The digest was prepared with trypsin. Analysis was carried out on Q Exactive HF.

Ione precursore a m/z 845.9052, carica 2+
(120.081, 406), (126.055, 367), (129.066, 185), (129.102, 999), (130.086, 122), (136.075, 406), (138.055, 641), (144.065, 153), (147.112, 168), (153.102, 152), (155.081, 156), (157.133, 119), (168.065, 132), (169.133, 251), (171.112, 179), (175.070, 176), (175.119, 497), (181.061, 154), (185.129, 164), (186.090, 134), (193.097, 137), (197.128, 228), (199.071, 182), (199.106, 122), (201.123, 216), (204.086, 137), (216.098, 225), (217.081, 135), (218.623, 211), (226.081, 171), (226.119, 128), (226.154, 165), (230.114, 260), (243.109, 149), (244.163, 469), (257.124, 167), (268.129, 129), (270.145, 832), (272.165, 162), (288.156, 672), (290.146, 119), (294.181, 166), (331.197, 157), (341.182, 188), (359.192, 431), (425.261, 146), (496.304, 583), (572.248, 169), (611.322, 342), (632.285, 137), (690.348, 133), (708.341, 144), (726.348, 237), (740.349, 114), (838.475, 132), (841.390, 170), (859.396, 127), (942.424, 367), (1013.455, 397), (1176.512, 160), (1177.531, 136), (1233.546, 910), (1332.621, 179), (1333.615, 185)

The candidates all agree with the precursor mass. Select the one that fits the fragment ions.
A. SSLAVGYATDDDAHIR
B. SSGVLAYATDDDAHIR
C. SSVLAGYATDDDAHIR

A fits best. Tally of matched b and y ions: 14 for A, 10 for B and 11 for C.

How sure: 0.99
Ion assignments: y1 at 175.119, y3 at 425.261, y4 at 496.304, y5 at 611.322, y6 at 726.348, y7 at 841.390, y8 at 942.424, y9 at 1013.455, y10 at 1176.512, y11 at 1233.546, y12 at 1332.621, b2 at 175.070, b3 at 288.156, b4 at 359.192, y6-H2O at 708.341, b3-H2O at 270.145, b4-H2O at 341.182, a4 at 331.197, int(LA-CO) at 157.133, int(AV) at 171.112, int(LA) at 185.129, int(TD-H2O) at 199.071, int(SL) at 201.123, int(TD) at 217.081, imm. Y at 136.075, y12 M+1 at 1333.615